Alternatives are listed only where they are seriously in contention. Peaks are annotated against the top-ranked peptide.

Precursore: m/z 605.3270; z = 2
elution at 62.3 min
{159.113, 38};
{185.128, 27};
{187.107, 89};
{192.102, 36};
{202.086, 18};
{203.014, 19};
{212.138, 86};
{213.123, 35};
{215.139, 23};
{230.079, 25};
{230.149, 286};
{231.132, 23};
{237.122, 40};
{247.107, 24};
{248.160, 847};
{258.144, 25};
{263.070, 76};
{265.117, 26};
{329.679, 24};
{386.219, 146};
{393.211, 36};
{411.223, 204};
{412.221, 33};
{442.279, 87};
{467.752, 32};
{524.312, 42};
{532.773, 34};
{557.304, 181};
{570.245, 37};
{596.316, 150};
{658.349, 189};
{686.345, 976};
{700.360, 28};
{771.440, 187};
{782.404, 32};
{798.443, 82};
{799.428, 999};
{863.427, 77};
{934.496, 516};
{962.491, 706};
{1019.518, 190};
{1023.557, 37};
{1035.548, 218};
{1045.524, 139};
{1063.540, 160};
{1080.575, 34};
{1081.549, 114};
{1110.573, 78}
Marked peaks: 159.113 a2, 187.107 b2, 230.149 y2-H2O, 231.132 y2-NH3, 237.122 YT-CO internal, 247.107 YT-H2O internal, 248.160 y2, 265.117 YT internal, 393.211 y3-H2O, 411.223 y3, 442.279 b4, 524.312 y4, 557.304 b5, 596.316 parent-H2O^2, 658.349 a6, 686.345 b6, 771.440 a7, 782.404 b7-NH3, 799.428 b7, 934.496 a8, 962.491 b8, 1035.548 a9, 1045.524 b9-H2O, 1063.540 b9, 1110.573 y9
Peptide matches:
* VSVRDEIYTK, probability 99%
Molecular formula: C53H88N14O18; Theoretical neutral mass: 1208.6401 Da; Precursor mass error: -0.5 ppm; Matched intensity: 84%; Residues the ladder does not order: V3-R4

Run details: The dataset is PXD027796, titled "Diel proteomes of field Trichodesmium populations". The enzyme used for digestion was trypsin. MS instrument: Q Exactive HF.